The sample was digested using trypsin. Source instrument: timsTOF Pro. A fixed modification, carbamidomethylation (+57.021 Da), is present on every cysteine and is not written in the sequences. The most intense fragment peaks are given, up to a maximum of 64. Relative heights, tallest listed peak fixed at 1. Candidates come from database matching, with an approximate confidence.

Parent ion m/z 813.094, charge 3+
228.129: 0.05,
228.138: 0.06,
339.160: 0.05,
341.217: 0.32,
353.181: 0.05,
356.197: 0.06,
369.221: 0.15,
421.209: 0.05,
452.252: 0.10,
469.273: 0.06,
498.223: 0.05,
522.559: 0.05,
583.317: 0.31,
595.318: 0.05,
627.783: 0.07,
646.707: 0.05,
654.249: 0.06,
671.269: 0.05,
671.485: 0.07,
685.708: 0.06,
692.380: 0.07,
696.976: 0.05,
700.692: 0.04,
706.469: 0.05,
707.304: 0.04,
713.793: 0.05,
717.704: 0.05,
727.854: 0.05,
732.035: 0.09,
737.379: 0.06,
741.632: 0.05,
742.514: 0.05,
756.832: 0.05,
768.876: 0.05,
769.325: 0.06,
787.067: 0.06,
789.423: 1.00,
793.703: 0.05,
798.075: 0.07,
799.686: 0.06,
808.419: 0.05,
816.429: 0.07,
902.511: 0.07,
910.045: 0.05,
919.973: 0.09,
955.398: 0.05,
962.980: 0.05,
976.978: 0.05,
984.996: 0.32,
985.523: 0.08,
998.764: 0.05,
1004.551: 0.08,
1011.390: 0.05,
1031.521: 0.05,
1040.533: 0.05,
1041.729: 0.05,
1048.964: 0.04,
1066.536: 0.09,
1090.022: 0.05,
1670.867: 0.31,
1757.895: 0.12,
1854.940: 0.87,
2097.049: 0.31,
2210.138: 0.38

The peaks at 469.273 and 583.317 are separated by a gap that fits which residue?
Subtraction gives 114.044, which matches the residue mass of asparagine (N) (114.043).

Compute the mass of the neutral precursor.
2436.260 Da = 3 × (m/z − 1.00728).

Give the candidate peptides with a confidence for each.
NLLQNPSPYGVNHTIPPPEPPR
P(correct): 99%
Other possibilities: n/a

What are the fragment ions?
369.221: y3, 595.318: y5, 692.380: y6, 789.423: y7, 902.511: y8, 1670.867: y15, 1757.895: y16, 1854.940: y17, 984.996: y18++, 2097.049: y19, 2210.138: y20, 737.379: y20+++, 228.138: b2, 341.217: b3, 469.273: b4, 583.317: b5, 452.252: b4-NH3, 1066.536: b10-H2O, 421.209: PPPE internal